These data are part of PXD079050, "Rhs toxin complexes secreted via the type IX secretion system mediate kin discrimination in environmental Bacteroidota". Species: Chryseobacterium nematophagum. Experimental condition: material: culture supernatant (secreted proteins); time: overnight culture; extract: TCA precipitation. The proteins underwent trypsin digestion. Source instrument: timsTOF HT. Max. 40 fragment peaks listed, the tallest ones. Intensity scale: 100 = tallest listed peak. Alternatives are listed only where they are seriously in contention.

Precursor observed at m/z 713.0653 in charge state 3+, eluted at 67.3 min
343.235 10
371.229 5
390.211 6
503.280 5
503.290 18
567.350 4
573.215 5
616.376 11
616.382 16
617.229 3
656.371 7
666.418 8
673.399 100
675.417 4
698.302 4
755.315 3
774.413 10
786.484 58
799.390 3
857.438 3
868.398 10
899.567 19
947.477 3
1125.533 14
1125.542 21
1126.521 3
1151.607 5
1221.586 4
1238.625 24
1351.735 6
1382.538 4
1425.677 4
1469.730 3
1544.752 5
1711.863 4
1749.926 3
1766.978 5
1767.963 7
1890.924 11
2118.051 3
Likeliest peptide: ISGLPVVDDDNLLIGIITNR
Confidence: 0.99
Modifications: none | Theoretical neutral mass: 2136.1790 Da | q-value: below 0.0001 | Source protein: Inosine-5'-monophosphate dehydrogenase (guaB, A0A3M7TJC8) | Organism: Chryseobacterium nematophagum | Measured neutral mass: 2136.174 Da
Interpreted peaks: y6 = 673.399 | y7 = 786.484 | b12 = 1238.625 | b11 = 1125.542 | y8 = 899.567 | y4 = 503.290 | y5 = 616.376 | a4 = 343.235 | b7 = 666.418 | y6-NH3 = 656.371 | y3 = 390.211 | b4 = 371.229 | y16 = 1766.978 | b6 = 567.350 | y16-NH3 = 1749.926